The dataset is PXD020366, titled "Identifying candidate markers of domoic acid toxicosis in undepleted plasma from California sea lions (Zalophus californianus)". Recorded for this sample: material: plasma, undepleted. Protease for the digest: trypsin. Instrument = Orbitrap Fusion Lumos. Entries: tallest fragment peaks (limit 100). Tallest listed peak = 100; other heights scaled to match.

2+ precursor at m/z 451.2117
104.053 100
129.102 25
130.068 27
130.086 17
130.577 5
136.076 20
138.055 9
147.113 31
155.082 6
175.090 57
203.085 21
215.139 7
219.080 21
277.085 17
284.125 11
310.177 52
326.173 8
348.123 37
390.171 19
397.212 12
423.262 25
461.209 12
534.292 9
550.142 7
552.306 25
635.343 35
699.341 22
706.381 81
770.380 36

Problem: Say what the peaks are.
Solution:
y1 +K	147.113
y2 +Y	310.177
y3 +L	423.262
y4 +E	552.306
y5 +M[+15.9949]	699.341
y6 +A	770.380
b2 +MA	203.085
y1-H2O	129.102
y1-NH3	130.086
y4-H2O	534.292
y5-CH4SO	635.343
y6-CH4SO	706.381
a2	175.090
int AM[+15.9949]	219.080
int M[+15.9949]E	277.085
int AM[+15.9949]E	348.123
int M[+15.9949]EL	390.171
int AM[+15.9949]EL	461.209
immonium M	104.053
immonium Y	136.076

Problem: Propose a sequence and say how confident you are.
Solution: MAM[+15.9949]ELYK
Chance of being right: 99%

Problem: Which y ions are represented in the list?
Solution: y1, y2, y3, y4, y5 and y6.

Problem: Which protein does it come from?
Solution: C4b-binding protein alpha chain isoform X1 (C4BPA, A0A6J2ESF8), residues 598 to 604.

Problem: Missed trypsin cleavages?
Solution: There are none.

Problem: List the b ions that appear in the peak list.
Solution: b2.